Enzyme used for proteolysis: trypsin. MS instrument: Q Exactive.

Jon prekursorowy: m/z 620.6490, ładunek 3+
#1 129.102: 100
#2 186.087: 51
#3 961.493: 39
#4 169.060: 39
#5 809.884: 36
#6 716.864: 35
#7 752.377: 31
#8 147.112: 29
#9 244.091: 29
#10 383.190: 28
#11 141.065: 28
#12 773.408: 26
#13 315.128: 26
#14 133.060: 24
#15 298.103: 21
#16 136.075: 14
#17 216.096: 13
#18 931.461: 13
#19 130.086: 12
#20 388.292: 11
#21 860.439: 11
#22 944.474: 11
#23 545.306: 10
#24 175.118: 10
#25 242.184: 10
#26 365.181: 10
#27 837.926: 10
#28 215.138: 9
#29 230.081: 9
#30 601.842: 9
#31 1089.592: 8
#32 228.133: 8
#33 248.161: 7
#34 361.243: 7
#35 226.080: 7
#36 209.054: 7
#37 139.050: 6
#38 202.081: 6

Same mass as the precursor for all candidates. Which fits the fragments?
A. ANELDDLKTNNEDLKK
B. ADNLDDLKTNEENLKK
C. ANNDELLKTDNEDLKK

Candidate A. Matches (b and y ions) = 12 for A, 2 for B and 4 for C.

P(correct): 99%
Peak labels: 129.102 y1-H2O, 186.087 b2, 961.493 y8, 169.060 b2-NH3, 716.864 y12++, 147.112 y1, 244.091 internal NE, 773.408 y13++, 315.128 b3, 298.103 b3-NH3, 216.096 internal TN, 130.086 y1-NH3, 388.292 y3, 860.439 y7, 944.474 y8-NH3, 545.306 y9++, 242.184 internal LK, 837.926 y14++, 601.842 y10++, 1089.592 y9, 226.080 internal NE-H2O